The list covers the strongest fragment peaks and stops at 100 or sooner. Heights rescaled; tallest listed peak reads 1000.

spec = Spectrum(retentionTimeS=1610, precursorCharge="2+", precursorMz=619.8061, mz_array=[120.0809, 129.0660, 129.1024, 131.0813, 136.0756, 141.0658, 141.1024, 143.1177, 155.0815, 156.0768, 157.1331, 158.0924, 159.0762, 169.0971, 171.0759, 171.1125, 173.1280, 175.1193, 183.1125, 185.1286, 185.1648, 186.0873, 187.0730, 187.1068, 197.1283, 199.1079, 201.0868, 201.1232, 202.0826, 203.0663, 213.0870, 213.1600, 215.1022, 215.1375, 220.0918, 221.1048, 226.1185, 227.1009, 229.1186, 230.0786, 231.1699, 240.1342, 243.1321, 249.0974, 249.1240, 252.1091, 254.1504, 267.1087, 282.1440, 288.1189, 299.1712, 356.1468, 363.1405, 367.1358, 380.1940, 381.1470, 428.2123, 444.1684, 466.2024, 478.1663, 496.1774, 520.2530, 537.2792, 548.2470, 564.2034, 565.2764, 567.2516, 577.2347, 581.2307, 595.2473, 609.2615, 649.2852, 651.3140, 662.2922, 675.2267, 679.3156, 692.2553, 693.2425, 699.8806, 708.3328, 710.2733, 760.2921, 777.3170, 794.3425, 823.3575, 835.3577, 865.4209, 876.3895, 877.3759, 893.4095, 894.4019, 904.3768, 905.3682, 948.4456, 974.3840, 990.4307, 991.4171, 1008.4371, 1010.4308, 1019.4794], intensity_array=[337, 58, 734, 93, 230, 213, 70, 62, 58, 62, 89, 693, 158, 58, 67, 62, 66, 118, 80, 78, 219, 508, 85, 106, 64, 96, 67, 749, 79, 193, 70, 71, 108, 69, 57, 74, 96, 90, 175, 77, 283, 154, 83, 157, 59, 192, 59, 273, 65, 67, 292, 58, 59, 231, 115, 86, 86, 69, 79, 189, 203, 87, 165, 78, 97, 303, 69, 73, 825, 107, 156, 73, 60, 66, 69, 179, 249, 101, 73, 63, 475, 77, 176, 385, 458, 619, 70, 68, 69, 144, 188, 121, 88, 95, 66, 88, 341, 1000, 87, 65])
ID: NAIEHNDVDIV, high
Modified residues: none | Elemental formula: C52H83N15O20 | Monoisotopic mass: 1237.5939 Da | Intensity explained: 34% | Bonds covered: 8 of 10 | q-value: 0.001 | Neutral mass: 1237.598 Da | Specificity: one end was not made by the enzyme
What each peak is: y2 231.1699, b2 186.0873, b3 299.1712, b4 428.2123, b5 565.2764, b6 679.3156, b7 794.3425, b8 893.4095, b9 1008.4371, y2-18 213.1600, b3-17 282.1440, b5-17 548.2470, b6-17 662.2922, b7-17 777.3170, b8-17 876.3895, b9-18 990.4307, b9-17 991.4171, a2 158.0924, a5 537.2792, a8 865.4209, HND internal 367.1358, IEH internal 380.1940, HNDV internal 466.2024, EHND internal 496.1774

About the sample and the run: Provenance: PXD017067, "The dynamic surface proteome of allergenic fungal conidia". The sample: organism: Alternaria alternata; material: resting conidia. The digestion used trypsin. Measured on Q Exactive.